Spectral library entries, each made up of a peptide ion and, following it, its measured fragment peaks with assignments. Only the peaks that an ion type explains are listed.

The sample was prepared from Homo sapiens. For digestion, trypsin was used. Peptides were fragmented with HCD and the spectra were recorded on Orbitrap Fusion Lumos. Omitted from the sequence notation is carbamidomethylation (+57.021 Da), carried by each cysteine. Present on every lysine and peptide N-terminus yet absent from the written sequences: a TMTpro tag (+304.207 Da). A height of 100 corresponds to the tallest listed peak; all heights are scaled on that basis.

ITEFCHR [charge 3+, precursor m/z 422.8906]
<849.365, 21> y6
<748.318, 28> y5
<730.308, 18> y5-H2O
<648.388, 31> b3
<630.378, 6> b3-H2O
<620.393, 13> a3
<619.276, 73> y4
<602.250, 8> y4-NH3
<519.346, 40> b2
<501.336, 39> b2-H2O
<472.208, 84> y3
<455.182, 16> y3-NH3
<418.298, 100> b1
<390.303, 51> a1
<365.658, 7> y5-H2O^2+
<312.177, 42> y2
<310.142, 7> y4^2+
<305.214, 55> intact tag
<298.096, 22> int CH
<295.151, 21> y2-NH3
<294.167, 5> y2-H2O
<236.608, 7> y3^2+
<175.119, 74> y1
<158.092, 10> y1-NH3
<156.592, 6> y2^2+
<120.081, 94> imm. F
<110.071, 27> imm. H
How sure: high, 99%

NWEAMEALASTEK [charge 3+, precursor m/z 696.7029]
<1249.620, 3> b8
<1136.536, 36> b7
<1065.499, 21> b6
<952.563, 4> y6
<936.456, 23> b5
<839.479, 19> y5
<821.469, 4> y5-H2O
<805.416, 100> b4
<787.405, 3> b4-H2O
<768.442, 37> y4
<750.432, 4> y4-H2O
<734.379, 34> b3
<681.410, 21> y3
<663.401, 2> y3-H2O
<605.336, 9> b2
<580.363, 30> y2
<562.353, 4> y2-H2O
<451.320, 38> y1
<419.258, 6> b1
<332.127, 13> int EAM
<305.214, 3> intact tag
<261.090, 19> int ME
<203.084, 3> int AM
<175.090, 3> int AM-CO
How sure: high, 99%

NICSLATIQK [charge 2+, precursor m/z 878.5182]
<1065.575, 86> b7 M+1
<1064.573, 68> b7
<963.525, 69> b6
<893.490, 65> b5 M+1
<892.488, 62> b5
<864.548, 64> y5
<793.510, 61> y4
<779.403, 63> b4
<692.463, 50> y3
<692.372, 46> b3
<579.379, 94> y2
<532.341, 55> b2
<451.320, 100> y1
<419.257, 92> b1
<305.214, 47> intact tag
How sure: high, 99%

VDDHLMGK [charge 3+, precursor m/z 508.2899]
<884.480, 2> b5
<771.395, 18> b4
<753.385, 3> b4-H2O
<752.466, 12> y4
<743.401, 5> a4
<639.382, 49> y3
<634.337, 100> b3
<519.310, 13> b2
<451.320, 6> y1
<442.744, 5> b5^2+
<404.283, 4> b1
<386.202, 46> b4^2+
<377.196, 4> b4-H2O^2+
<366.177, 2> int DHL
<305.214, 3> intact tag
<253.093, 6> int DH
<251.150, 2> int HL
<225.098, 3> int DH-CO
<223.155, 2> int HL-CO
<110.071, 50> imm. H
How sure: high, 99%

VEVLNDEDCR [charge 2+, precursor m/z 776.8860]
<1218.617, 22> b8
<1149.483, 17> y9
<1020.441, 13> y8
<974.548, 12> b6
<921.372, 7> y7
<745.478, 10> b4
<632.394, 18> b3
<579.219, 27> y4
<533.326, 16> b2
<450.176, 7> y3
<404.283, 15> b1
<376.288, 7> a1
<335.149, 100> y2
<318.123, 8> y2-NH3
<305.214, 6> intact tag
<175.119, 10> y1
How sure: high, 99%